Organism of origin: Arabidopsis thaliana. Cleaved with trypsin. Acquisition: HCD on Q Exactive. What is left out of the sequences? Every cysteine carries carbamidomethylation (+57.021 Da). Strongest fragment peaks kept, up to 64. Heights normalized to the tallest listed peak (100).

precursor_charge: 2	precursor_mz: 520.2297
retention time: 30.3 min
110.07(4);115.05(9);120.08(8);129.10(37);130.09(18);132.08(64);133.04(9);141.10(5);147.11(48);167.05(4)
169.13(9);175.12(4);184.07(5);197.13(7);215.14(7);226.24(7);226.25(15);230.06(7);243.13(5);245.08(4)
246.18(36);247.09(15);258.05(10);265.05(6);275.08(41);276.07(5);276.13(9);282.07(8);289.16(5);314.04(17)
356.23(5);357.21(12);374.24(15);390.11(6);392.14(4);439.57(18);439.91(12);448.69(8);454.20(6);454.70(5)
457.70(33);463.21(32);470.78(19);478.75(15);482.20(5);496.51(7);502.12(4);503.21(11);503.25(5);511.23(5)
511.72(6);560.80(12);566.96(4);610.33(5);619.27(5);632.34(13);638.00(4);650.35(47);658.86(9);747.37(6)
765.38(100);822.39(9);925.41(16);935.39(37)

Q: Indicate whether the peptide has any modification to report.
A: Nope.

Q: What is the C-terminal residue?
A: Lysine [K].

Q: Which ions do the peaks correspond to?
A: 147.11 [y1]; 246.18 [y2]; 374.24 [y3]; 650.35 [y5]; 765.38 [y6]; 925.41 [y7]; 463.21 [y7++]; 275.08 [b2]; 390.11 [b3]; 129.10 [y1-H2O]; 130.09 [y1-NH3]; 356.23 [y3-H2O]; 357.21 [y3-NH3]; 632.34 [y5-H2O]; 747.37 [y6-H2O]; 454.20 [y7-H2O++]; 454.70 [y7-NH3++]; 258.05 [b2-NH3]; 502.12 [b4-NH3]; 247.09 [a2]; 511.23 [prec-H2O++]; 511.72 [prec-NH3++]; 245.08 [int. DE]; 276.07 [int. CD]; 276.13 [int. FQ]; 392.14 [int. DEF]; 120.08 [immonium F]; 133.04 [immonium C(cam)]

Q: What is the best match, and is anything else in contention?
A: NCDEFQVK (99%)